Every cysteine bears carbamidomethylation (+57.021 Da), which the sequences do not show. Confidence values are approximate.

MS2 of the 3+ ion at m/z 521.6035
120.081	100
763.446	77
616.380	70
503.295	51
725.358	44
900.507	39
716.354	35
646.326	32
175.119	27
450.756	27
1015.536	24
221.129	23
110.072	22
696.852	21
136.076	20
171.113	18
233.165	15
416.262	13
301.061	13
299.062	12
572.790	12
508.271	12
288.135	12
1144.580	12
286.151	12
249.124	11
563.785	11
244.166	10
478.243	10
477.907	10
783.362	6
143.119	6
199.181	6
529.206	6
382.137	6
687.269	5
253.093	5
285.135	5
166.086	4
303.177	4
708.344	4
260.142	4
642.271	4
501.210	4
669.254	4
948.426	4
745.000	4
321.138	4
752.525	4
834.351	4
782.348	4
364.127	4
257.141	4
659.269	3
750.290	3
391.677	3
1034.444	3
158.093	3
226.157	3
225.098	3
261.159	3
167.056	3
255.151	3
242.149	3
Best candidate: LGTFEDHFLSLQR, probability 99%
Molecular formula: C71H107N19O21; Mass error: -0.1 ppm; Matched intensity: 83%; Taxon: Homo sapiens; Order taken from the database: none
Annotation:
175.119 y1 +R
303.177 y2 +Q
416.262 y3 +L
503.295 y4 +S
616.380 y5 +L
763.446 y6 +F
900.507 y7 +H
450.756 y7^2
1015.536 y8 +D
508.271 y8^2
1144.580 y9 +E
572.790 y9^2
646.326 y10^2 +F
696.852 y11^2 +T
725.358 y12^2 +G
171.113 b2 +LG
158.093 y1-NH3
286.151 y2-NH3
563.785 y9-H2O^2
716.354 y12-H2O^2
782.348 b7-H2O
391.677 b7-H2O^2
143.119 a2
244.166 a3
221.129 int TF-CO
225.098 int DH-CO
233.165 int FL-CO
242.149 int LQ
249.124 int TF
253.093 int DH
257.141 int HF-CO
261.159 int FL
285.135 int HF
364.127 int EDH-H2O
382.137 int EDH
529.206 int FEDH
110.072 imm. H
120.081 imm. F

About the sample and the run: The sample comes from Homo sapiens. Conditions of this sample: material: cells; treatment: EGF; extract: EGFR immunoprecipitate; method: AP-MS, Q Exactive. Fragmentation was done with HCD.